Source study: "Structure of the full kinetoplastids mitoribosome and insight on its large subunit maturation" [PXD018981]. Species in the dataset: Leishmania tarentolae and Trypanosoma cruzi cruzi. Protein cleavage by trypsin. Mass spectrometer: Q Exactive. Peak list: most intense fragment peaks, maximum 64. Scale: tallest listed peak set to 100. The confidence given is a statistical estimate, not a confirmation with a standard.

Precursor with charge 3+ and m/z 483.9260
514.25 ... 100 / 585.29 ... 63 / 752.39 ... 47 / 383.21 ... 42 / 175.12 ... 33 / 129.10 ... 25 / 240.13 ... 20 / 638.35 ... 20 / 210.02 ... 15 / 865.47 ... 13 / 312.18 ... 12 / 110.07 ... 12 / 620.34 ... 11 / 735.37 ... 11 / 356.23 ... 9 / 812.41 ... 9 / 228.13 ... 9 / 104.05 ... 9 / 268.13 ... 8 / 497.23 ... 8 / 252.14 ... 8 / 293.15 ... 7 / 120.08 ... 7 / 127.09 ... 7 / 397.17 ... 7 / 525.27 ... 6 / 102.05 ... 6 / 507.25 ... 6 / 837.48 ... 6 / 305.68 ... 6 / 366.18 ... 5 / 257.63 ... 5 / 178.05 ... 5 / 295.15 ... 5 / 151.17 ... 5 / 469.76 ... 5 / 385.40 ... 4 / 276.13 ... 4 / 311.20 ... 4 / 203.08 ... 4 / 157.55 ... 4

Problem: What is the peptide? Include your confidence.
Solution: [Gln->pyro-Glu]-QGVEKINIAMAHR
Match probability: 99%
Also possible: nothing close

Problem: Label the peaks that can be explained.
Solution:
  102.05 imm E
  104.05 imm M
  110.07 imm H
  175.12 y1
  203.08 int AM
  228.13 int IN
  240.13 a3
  257.63 y4 2+
  268.13 b3
  293.15 y5 2+
  295.15 y2-NH3
  312.18 y2
  356.23 int KIN
  366.18 y3-NH3
  383.21 y3
  397.17 b4
  497.23 y4-NH3
  507.25 b5-H2O
  514.25 y4
  525.27 b5
  585.29 y5
  620.34 b6-H2O
  638.35 b6
  735.37 b7-NH3
  752.39 b7
  812.41 y7
  837.48 a8
  865.47 b8

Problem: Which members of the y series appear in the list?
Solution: y1, y2, y3, y4, y5 and y7.

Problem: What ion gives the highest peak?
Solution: m/z 514.25 is assigned as y4, that is, the last 4 residues (MAHR), charge 1+.

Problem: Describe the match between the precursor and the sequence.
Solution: The m/z calculates to 483.9259, so the error is +0.2 ppm.